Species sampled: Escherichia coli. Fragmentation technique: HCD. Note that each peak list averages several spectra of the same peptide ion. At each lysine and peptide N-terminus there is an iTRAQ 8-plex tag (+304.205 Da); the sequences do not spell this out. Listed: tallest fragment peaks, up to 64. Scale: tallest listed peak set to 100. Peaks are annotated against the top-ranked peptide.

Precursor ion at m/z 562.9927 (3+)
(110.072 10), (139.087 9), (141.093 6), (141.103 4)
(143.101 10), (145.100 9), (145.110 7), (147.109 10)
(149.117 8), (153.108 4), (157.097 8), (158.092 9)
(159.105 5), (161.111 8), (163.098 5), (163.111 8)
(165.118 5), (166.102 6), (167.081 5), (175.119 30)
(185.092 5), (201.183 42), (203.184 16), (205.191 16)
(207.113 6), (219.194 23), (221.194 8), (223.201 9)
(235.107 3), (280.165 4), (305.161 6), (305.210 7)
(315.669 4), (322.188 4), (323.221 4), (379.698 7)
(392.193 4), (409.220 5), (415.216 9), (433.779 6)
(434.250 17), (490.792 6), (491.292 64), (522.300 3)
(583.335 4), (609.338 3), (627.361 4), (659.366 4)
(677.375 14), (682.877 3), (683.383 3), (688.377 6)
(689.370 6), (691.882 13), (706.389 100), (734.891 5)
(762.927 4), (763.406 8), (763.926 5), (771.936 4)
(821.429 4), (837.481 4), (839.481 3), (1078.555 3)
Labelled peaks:
175.12: y1
322.19: y2
409.22: y3
522.30: y4
609.34: y5
706.39: y6
821.43: y7
627.36: y8^2
434.25: b1
433.78: b2^2
491.29: b3^2
583.34: b5^2
683.38: b7^2
158.09: y1-NH3
392.19: y3-NH3
688.38: y6-H2O
689.37: y6-NH3
157.10: int PS-CO
167.08: int PS-H2O
185.09: int PS
207.11: int SF-CO
235.11: int SF
305.21: whole tag
First choice: EKDPSLSFR
ID confidence: 0.99
PTMs: only the fixed ones | Calculated mass: 1685.9562 Da | Matched intensity: 48% | Bond coverage: 8 of 8 | Species: Escherichia coli | Order not shown by the fragments: none